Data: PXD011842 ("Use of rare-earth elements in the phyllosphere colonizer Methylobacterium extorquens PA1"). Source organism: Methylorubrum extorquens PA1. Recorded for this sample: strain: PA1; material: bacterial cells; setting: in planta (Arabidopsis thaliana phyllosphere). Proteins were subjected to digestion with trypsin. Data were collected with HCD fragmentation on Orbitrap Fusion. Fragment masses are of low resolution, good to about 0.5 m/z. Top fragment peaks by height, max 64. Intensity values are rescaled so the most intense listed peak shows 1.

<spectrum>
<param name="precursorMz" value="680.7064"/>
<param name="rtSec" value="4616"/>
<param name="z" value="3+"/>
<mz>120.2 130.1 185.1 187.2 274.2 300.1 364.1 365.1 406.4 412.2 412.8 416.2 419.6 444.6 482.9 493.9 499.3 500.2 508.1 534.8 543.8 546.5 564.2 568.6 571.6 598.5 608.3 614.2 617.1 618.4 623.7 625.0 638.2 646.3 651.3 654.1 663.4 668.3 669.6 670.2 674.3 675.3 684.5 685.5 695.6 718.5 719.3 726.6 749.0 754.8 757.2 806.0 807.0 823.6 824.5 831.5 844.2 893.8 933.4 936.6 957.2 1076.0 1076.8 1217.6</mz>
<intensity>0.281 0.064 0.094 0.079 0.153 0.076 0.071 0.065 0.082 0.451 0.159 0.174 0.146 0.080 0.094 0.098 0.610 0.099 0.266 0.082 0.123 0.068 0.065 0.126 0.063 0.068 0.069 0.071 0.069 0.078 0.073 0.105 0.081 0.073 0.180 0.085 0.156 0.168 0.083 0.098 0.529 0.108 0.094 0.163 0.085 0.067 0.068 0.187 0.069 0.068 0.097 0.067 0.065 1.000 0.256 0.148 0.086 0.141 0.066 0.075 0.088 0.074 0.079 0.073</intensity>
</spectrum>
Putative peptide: SHAAGFIFTTALPPAVAAAAR
Confidence: 90%
Close rivals: none in contention
PTMs: none | Elemental formula: C94H146N26O25 | Theoretical neutral mass: 2039.0952 Da | Precursor error: +1.0 ppm | Explained intensity: 32% | Cleavages seen: 6 of 20 | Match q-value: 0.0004
Marked peaks: 726.6 y8, 823.6 y9, 412.2 y9(2+), 936.6 y10, 571.6 b6, 684.5 b7, 831.5 b8, 1217.6 b12, 406.4 b5-H2O, 543.8 b11-H2O(2+), 120.2 immonium F, 824.5 y9 M+1